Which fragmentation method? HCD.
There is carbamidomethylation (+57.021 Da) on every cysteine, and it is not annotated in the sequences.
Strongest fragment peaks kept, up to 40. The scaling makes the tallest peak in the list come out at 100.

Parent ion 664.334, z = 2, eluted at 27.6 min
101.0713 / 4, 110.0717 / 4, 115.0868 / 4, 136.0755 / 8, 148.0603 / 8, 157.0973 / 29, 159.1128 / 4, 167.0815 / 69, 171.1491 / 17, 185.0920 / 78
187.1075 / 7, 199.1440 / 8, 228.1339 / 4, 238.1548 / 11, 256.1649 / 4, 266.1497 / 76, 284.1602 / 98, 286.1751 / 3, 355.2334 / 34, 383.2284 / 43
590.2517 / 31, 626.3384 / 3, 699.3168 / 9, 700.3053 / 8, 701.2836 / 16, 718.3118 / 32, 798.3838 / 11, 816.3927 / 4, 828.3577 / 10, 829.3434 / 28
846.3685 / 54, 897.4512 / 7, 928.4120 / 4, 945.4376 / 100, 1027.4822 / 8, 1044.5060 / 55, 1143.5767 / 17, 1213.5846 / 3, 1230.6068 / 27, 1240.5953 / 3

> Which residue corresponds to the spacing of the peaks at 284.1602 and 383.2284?
Between the peaks lies a gap of 99.0682, matching valine (V), for which the residue mass is 99.0684.

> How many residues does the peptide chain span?
It has 13 residues.

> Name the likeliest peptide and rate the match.
PSVVVQQGGRGDE (0.99)

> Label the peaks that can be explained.
148.0603 (y1), 590.2517 (y6), 718.3118 (y7), 846.3685 (y8), 945.4376 (y9), 1044.5060 (y10), 1143.5767 (y11), 1230.6068 (y12), 185.0920 (b2), 284.1602 (b3), 383.2284 (b4), 700.3053 (y7-H2O), 701.2836 (y7-NH3), 828.3577 (y8-H2O), 829.3434 (y8-NH3), 928.4120 (y9-NH3), 1027.4822 (y10-NH3), 1213.5846 (y12-NH3), 167.0815 (b2-H2O), 266.1497 (b3-H2O), 157.0973 (a2), 256.1649 (a3), 355.2334 (a4), 159.1128 (internal SV-CO), 171.1491 (internal VV-CO), 187.1075 (internal SV), 199.1440 (internal VV), 228.1339 (internal VQ), 286.1751 (internal SVV), 101.0713 (imm Q)

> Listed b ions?
b2, b3 and b4.